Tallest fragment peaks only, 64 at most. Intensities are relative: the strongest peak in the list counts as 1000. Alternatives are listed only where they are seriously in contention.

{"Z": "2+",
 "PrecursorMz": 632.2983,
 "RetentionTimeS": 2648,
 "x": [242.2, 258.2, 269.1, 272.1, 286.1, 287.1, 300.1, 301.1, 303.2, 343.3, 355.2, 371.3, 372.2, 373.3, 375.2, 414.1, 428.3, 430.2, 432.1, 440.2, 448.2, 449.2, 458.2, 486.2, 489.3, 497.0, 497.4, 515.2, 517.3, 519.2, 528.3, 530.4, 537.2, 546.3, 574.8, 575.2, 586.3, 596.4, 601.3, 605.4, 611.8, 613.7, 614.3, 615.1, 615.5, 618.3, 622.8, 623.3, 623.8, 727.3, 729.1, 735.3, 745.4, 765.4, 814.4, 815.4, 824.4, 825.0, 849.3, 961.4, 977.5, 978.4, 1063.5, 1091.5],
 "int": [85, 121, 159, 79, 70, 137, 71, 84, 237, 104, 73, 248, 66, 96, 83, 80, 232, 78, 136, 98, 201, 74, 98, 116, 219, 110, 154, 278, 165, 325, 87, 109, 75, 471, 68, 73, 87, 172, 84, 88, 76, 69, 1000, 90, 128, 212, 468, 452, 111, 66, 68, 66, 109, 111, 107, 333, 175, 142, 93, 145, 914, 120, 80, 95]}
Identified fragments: 303.2 is y2 +QR | 519.2 is y4 +TD | 618.3 is y5 +V | 765.4 is y6 +F | 977.5 is y8 +PD | 489.3 is y8(2+) | 1091.5 is y9 +N | 546.3 is y9(2+) | 287.1 is b3 +ATN | 745.4 is b7 | 961.4 is b9 +TD | 286.1 is y2-NH3 | 601.3 is y5-NH3 | 269.1 is b3-H2O | 727.3 is b7-H2O | 622.8 is precursor-H2O(2+) | 978.4 is y8+i
Possible sequences:
- ATNPDFVTDQR, 99%
Monoisotopic mass: 1262.5891 Da
Precursor error: -5.6 ppm
Bonds covered: 6 of 10
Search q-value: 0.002
Protein match: Uncharacterized protein (AB1Y20_022588, A0AB34JJ98)
Observed mass: 1262.582 Da
Stretches of unproven order: A1-T2, P4-D5, T8-D9, Q10-R11

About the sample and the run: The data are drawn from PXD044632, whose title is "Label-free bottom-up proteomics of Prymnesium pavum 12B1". Sample from Prymnesium parvum. The sample: strain: 12B1; material: lyophilized cell pellet; extract: tryptic peptides (urea/SDS lysate). Peptides were generated by digestion with trypsin. Acquisition details: instrument Orbitrap Fusion, fragmentation CID. Fragments were measured at unit resolution, so match them within 0.5 m/z.